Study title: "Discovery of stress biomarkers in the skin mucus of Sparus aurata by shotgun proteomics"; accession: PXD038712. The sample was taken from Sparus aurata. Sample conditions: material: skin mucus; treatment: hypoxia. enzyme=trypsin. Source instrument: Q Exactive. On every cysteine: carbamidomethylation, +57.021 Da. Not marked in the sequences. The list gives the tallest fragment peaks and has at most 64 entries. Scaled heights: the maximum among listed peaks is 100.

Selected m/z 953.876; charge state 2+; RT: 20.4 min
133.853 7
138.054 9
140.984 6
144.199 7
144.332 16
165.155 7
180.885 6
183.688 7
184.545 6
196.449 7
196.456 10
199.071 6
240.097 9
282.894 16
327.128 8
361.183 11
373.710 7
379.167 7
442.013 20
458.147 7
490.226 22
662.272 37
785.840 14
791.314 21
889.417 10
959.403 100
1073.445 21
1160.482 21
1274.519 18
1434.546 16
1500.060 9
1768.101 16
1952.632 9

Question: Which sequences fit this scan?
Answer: DTQQCNSNPAEGDEGER - very strong

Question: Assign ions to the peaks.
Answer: y3 361.183 | y4 490.226 | y6 662.272 | y7 791.314 | y9 959.403 | y10 1073.445 | y11 1160.482 | y12 1274.519 | y13 1434.546 | b2-H2O 199.071 | b3-H2O 327.128

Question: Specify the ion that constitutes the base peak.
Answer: For m/z 959.403, the assignment is y9: the last 9 residues (PAEGDEGER), charge 1+.

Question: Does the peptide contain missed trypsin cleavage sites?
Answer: None.

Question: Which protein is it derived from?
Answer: Methionine--tRNA ligase, cytoplasmic (MARS1, A0A671Y775), residues 212 to 228.